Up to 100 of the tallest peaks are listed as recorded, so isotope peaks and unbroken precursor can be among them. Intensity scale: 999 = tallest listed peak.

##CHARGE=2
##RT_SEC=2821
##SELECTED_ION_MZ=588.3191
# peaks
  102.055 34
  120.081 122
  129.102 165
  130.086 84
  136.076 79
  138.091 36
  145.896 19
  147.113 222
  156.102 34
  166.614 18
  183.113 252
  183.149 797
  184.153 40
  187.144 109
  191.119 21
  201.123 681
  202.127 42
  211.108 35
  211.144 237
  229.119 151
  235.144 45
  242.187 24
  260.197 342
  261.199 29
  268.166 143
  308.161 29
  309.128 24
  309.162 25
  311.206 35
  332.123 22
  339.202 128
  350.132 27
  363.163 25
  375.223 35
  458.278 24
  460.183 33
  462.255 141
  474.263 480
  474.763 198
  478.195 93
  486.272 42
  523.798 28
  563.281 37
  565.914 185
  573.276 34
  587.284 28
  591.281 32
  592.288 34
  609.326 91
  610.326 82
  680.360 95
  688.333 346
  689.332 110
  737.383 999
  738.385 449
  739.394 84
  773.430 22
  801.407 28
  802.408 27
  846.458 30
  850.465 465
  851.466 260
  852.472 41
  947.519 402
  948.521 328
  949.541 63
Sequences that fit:
  EVPLGAFSDIK (99%)
Formula: C54H86N12O17
Calculated mass: 1174.6234 Da
Precursor mass error: +0.2 ppm
Intensity explained: 80%
Backbone bonds with an ion: 10 of 10
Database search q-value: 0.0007
Taxon: Clostridioides difficile
Residues whose order the peaks leave open: none
Explained peaks: 737.383 [y7], 183.149 [PL-CO internal], 201.123 [a2], 474.263 [y9^2+], 850.465 [y8], 738.385 [y7 M+1], 947.519 [y9], 260.197 [y2], 948.521 [y9 M+1], 851.466 [y8 M+1], 211.144 [PL internal], 147.113 [y1], 474.763 [y9^2+ M+1], 129.102 [y1-H2O], 229.119 [b2], 268.166 [PLG internal], 462.255 [y4], 339.202 [PLGA internal], 120.081 [Imm-F], 680.360 [y6], 609.326 [y5], 130.086 [y1-NH3], 739.394 [y7 M+2], 486.272 [PLGAF internal], 202.127 [a2 M+1], 852.472 [y8 M+2], 184.153 [PL-CO internal M+1], 211.108 [b2-H2O], 375.223 [y3], 102.055 [a1], 261.199 [y2 M+1], 308.161 [b3-H2O], 801.407 [b8], 523.798 [y10^2+], 802.408 [b8 M+1], 350.132 [FSD internal], 363.163 [GAFS internal], 242.187 [y2-H2O], 332.123 [FSD-H2O internal]

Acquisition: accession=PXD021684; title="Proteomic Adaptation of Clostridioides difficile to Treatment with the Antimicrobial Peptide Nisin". The sample analysed here came from Clostridioides difficile 630. Peptides were generated by digestion with trypsin. Ion dissociation was performed by HCD.